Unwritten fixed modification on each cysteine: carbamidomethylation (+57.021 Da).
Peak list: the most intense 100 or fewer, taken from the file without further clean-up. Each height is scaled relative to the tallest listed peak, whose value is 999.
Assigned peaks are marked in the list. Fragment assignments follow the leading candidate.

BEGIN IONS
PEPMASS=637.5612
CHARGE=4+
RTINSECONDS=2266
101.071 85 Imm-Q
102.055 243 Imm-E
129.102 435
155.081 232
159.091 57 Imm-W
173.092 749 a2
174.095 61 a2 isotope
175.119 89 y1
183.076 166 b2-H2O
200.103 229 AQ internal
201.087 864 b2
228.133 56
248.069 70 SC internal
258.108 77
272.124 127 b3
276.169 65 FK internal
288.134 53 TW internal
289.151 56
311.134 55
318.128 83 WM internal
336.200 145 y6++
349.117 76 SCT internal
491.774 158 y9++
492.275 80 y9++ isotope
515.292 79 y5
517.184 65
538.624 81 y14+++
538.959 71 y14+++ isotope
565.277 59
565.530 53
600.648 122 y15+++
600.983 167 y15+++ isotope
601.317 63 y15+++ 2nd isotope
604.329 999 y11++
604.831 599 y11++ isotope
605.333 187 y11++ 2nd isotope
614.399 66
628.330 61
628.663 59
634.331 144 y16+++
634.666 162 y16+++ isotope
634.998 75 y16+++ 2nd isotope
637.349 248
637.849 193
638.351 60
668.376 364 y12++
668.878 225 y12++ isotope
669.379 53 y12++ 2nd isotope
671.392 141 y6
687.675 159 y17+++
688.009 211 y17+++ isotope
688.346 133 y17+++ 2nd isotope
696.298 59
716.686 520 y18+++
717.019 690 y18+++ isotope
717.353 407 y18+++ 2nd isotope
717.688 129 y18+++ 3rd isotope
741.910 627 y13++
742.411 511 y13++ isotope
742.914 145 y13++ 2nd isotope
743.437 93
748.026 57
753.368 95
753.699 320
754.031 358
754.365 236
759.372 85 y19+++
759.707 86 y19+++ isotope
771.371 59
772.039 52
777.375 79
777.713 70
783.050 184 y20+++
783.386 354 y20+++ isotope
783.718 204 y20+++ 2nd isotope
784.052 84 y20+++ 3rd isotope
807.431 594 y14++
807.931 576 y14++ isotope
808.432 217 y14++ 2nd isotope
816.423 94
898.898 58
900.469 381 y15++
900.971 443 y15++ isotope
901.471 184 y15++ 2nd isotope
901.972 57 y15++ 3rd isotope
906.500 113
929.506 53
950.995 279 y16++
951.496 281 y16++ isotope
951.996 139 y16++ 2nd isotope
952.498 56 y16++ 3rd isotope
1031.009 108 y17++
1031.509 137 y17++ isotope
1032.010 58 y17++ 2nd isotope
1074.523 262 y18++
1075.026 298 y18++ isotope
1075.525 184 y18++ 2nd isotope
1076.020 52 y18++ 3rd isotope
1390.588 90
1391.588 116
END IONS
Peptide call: AEAQSCTWMFKPQPVDRPVGSR
Assignment confidence: near certain
Modifications: only the fixed ones; Monoisotopic mass: 2546.2158 Da; Matched intensity: 81%; Backbone bonds with an ion: 14 of 21; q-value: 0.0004; Protein: Xin actin-binding repeat-containing protein 1 (XIRP1, Q702N8); Protein's organism: Homo sapiens; Observed mass: 2546.216 Da; Residues the ladder does not order: A1-E2, P12-Q13, P14-D16, P18-S21

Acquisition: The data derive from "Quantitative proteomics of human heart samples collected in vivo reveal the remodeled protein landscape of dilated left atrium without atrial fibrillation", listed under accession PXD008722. Species: Homo sapiens. Digestion: trypsin. The peptide ions were fragmented by HCD; the mass spectrometer was Q Exactive.